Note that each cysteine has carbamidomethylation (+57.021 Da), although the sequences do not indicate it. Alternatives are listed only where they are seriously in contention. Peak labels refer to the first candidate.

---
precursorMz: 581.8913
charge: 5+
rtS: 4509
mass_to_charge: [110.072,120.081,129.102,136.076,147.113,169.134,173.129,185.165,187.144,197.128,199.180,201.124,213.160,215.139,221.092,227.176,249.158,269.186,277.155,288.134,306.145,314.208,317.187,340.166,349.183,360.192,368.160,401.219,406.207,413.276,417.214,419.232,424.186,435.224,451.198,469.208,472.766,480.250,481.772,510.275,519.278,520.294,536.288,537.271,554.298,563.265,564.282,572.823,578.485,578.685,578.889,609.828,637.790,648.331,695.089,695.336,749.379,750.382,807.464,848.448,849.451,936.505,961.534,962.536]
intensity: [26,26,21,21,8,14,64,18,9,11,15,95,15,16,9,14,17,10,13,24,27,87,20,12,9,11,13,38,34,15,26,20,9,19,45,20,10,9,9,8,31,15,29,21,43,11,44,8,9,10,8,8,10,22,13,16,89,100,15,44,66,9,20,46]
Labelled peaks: {"y(1)": 147.113, "y(10)^2": 637.790, "y(13)^3": 563.265, "b(11)^2": 609.828, "y(1)-H2O": 129.102, "prec-NH3^5": 578.485, "imm H": 110.072, "imm F": 120.081, "imm Y": 136.076, "prec-NH3^5+i": 578.685, "prec-NH3^5+2i": 578.889}
Plausible peptides: {"KPVELGTHLQDYHIHGFDHNFCLK": "tentative, 60%"}
Measured neutral mass: 2904.420 Da

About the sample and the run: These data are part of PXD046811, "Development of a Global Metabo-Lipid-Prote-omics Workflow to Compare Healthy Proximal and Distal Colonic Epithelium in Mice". Species sampled: Mus musculus. Sample conditions: genotype: wild type; health: healthy. The digesting enzyme was trypsin. Acquired on Q Exactive HF-X with HCD.